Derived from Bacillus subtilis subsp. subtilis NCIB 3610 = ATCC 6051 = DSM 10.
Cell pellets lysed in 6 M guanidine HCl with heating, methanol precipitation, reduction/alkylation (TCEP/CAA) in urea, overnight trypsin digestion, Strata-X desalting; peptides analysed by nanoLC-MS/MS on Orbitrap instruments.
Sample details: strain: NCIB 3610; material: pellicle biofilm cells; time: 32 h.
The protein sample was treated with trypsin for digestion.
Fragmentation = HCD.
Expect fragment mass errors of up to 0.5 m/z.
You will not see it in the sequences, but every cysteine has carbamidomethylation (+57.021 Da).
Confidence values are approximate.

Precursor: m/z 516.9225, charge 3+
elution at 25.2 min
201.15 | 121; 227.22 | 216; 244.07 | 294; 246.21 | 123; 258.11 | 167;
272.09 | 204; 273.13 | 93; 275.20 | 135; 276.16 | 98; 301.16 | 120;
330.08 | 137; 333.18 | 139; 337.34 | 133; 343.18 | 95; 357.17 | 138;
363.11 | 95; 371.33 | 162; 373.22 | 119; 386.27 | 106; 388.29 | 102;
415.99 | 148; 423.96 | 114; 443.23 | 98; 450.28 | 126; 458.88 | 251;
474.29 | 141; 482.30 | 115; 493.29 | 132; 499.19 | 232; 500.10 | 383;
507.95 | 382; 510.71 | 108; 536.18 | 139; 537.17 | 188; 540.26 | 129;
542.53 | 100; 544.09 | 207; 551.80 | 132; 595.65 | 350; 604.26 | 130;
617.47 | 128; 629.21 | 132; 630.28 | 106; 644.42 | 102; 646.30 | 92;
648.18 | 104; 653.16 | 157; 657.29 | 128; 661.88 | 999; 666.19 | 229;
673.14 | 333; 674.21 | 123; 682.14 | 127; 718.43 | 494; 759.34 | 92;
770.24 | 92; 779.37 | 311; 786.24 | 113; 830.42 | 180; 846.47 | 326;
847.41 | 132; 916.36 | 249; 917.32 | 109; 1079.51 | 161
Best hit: IIDQYHIESSSEK (secure, 99%)
Calculated mass: 1547.7468 Da
Matched intensity: 34%
Bond coverage: 10 of 12
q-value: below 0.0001
Protein match: Resolvase homolog YokA (yokA, O32006)
Protein's organism: Bacillus subtilis
Measured neutral mass: 1547.746 Da
Peak assignments:
b2: 227.22
y2-H2O: 258.11
y2: 276.16
y3: 363.11
y8^2: 458.88
y5: 537.17
y9^2: 540.26
y10^2: 604.26
y11^2: 661.88
y6: 666.19
y12^2: 718.43
y7: 779.37
y8: 916.36
y8 isotope: 917.32
y9: 1079.51